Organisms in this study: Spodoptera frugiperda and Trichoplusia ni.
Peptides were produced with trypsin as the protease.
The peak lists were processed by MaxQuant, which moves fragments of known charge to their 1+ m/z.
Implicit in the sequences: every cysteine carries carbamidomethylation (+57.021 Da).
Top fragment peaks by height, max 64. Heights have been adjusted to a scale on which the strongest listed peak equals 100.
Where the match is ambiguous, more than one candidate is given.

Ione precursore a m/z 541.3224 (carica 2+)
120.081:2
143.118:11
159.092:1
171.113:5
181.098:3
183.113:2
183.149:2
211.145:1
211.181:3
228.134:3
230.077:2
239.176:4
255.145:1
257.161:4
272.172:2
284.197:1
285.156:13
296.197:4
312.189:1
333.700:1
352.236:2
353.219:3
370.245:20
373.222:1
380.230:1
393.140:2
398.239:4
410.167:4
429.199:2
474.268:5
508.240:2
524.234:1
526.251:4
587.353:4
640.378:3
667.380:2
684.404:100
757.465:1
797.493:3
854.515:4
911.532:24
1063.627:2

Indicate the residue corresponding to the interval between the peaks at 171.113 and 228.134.
The gap is 57.021, which matches glycine (G), residue mass 57.021.

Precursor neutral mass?
It is 1080.630 Da, since (m/z − 1.00728) × 2 gives that value.

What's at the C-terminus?
It is arginine (R).

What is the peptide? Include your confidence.
GLGGLPLTTPR
Est. probability: 99%
Other contenders: none found

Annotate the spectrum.
143.118 a2 | 171.113 b2 | 183.149 int(LP-CO) | 211.145 int(LP) | 228.134 b3 | 255.145 y2-NH3 | 257.161 a4 | 272.172 y2 | 285.156 b4 | 333.700 y6-H2O^2+ | 370.245 a5 | 373.222 y3 | 380.230 b5-H2O | 398.239 b5 | 474.268 y4 | 587.353 y5 | 667.380 y6-NH3 | 684.404 y6 | 797.493 y7 | 854.515 y8 | 911.532 y9